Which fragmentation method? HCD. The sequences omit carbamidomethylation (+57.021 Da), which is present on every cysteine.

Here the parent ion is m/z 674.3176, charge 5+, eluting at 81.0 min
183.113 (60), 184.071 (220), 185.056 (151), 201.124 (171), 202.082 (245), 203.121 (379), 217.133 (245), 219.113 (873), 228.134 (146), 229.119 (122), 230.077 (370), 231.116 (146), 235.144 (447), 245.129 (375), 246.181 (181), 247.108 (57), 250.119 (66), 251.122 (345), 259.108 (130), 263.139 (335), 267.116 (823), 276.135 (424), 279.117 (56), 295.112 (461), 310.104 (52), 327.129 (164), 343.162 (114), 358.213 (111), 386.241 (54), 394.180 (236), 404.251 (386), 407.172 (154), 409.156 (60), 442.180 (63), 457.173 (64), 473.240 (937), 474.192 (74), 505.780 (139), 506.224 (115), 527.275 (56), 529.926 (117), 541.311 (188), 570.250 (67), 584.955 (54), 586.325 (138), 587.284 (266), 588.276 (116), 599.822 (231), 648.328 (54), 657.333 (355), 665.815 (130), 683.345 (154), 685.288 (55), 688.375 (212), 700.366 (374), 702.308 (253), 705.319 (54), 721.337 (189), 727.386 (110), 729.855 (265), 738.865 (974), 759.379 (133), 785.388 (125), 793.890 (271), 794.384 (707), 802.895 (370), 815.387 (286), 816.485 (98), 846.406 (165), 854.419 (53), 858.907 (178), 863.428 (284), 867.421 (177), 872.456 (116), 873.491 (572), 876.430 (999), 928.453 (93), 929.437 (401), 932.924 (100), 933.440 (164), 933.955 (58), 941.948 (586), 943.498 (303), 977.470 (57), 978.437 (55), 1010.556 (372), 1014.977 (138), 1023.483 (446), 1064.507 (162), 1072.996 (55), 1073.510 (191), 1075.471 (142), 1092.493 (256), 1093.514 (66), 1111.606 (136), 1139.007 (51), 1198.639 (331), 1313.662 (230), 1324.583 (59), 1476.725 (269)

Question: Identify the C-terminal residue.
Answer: Lysine (K).

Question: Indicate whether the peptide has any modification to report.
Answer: None to report.

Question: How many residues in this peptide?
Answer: It contains 28 residues.

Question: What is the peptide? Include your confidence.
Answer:
1. NDPFIDLNYMVYMFQYDSTHGKFHGTVK (0.99)

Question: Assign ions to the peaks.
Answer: [(876.430, "y15^2"), (738.865, "y13^2"), (473.240, "int. DPFI"), (267.116, "int. YM-28"), (794.384, "y14-17^2"), (941.948, "y16^2"), (873.491, "y8"), (295.112, "int. YM"), (235.144, "int. VY-28"), (1023.483, "y17^2"), (276.135, "int. FQ"), (929.437, "b8"), (404.251, "y4"), (203.121, "int. MV-28"), (245.129, "int. PF"), (700.366, "int. PFIDLN"), (1010.556, "y9"), (802.895, "y14^2"), (230.077, "b2"), (657.333, "y12^2"), (251.122, "int. MF-28"), (263.139, "int. VY"), (1198.639, "y11"), (815.387, "b7"), (793.890, "y14-18^2"), (1476.725, "y13"), (587.284, "b5"), (729.855, "y13-18^2"), (1092.493, "b9"), (702.308, "b6"), (217.133, "int. PF-28"), (202.082, "a2"), (394.180, "int. YMV"), (599.822, "y11^2"), (1313.662, "y12"), (688.375, "y6"), (541.311, "y5"), (246.181, "y2"), (867.421, "y15-18^2"), (201.124, "int. TV"), (327.129, "b3"), (933.440, "y16-17^2"), (1064.507, "y18-17^2"), (407.172, "int. MFQ"), (228.134, "int. LN"), (231.116, "int. MV"), (1075.471, "b9-17"), (505.780, "y9^2"), (586.325, "int. PFIDL"), (1014.977, "y17-17^2"), (1111.606, "y10"), (229.119, "int. ID"), (506.224, "int. DLNY"), (343.162, "int. DLN"), (358.213, "int. PFI"), (816.485, "y7"), (474.192, "b4"), (570.250, "b5-17"), (457.173, "b4-17"), (442.180, "int. YMF"), (183.113, "int. TV-18"), (409.156, "int. NYM"), (279.117, "int. MF"), (685.288, "b6-17"), (648.328, "y12-18^2"), (386.241, "y4-18"), (310.104, "b3-17")]

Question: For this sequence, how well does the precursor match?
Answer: Computed m/z 674.3168, giving +1.1 ppm error.

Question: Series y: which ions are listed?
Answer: y2, y4, y5, y6, y7, y8, y9, y10, y11, y12, y13, y14, y15, y16 and y17.